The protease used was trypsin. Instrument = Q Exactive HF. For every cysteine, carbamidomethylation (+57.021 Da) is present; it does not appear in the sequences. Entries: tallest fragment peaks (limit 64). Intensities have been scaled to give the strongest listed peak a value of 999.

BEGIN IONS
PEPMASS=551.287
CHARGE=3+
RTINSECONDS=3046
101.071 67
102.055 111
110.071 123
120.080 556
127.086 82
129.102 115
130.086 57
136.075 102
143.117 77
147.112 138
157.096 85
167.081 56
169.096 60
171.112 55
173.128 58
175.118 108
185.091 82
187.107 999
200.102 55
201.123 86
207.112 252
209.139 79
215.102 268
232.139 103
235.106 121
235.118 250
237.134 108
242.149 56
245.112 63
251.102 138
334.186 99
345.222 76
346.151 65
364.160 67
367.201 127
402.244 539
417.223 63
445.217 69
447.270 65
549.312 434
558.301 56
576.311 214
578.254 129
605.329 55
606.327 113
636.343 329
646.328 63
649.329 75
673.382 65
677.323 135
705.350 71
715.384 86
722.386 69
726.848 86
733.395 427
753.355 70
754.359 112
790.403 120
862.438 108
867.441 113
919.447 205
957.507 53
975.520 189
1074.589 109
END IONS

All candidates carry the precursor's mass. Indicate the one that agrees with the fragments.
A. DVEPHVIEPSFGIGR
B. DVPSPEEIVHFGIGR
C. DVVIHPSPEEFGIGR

Option A: DVEPHVIEPSFGIGR.

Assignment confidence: 99%
Peak identities:
102.055 E immonium
110.071 H immonium
120.080 F immonium
143.117 internal GI-CO
157.096 internal PS-CO
167.081 internal PS-H2O
171.112 internal GI
175.118 y(1)
185.091 internal PS
187.107 a(2)
207.112 internal SF-CO
209.139 internal HV-CO
215.102 b(2)
232.139 y(2)
235.106 internal SF
235.118 internal PH
237.134 internal HV
334.186 internal PHV
345.222 y(3)
346.151 internal EPH-H2O
364.160 internal EPH
367.201 y(7)²⁺
402.244 y(4)
447.270 internal PHVI
549.312 y(5)
576.311 internal PHVIE
578.254 b(5)
606.327 y(11)²⁺
636.343 y(6)
649.329 a(6)
677.323 b(6)
715.384 y(7)-H2O
733.395 y(7)
790.403 b(7)
862.438 y(8)
919.447 b(8)
957.507 y(9)-H2O
975.520 y(9)
1074.589 y(10)